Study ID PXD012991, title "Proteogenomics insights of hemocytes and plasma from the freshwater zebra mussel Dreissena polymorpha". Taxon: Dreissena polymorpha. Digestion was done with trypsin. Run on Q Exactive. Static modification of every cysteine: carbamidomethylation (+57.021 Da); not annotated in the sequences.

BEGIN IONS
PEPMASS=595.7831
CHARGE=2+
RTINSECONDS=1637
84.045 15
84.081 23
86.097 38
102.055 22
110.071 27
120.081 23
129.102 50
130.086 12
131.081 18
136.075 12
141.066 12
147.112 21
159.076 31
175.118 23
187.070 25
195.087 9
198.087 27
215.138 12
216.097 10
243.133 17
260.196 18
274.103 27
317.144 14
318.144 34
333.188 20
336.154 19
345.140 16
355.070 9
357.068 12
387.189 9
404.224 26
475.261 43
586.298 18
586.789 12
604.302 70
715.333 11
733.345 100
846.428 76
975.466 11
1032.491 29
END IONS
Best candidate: ASGELEEAAGTR, fairly confident
Modifications: none
Elemental formula: C47H79N15O21
Calculated mass: 1189.5575 Da
Precursor error: -4.9 ppm
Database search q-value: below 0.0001
From protein: Protein kinase C (DPMN_093757, A0A9D4L651)
Matched peaks:
Imm-E-18: 84.045
Imm-L/I: 86.097
Imm-E: 102.055
a2: 131.081
b2-18: 141.066
b2: 159.076
y1: 175.118
int(GE): 187.070
b3-18: 198.087
int(EL-28): 215.138
b3: 216.097
int(EL): 243.133
int(SGE): 274.103
a4: 317.144
y3: 333.188
b4: 345.140
int(SGEL): 387.189
y4: 404.224
y5: 475.261
y6-18: 586.298
y6: 604.302
y7-18: 715.333
y7: 733.345
y8: 846.428
y9: 975.466
y10: 1032.491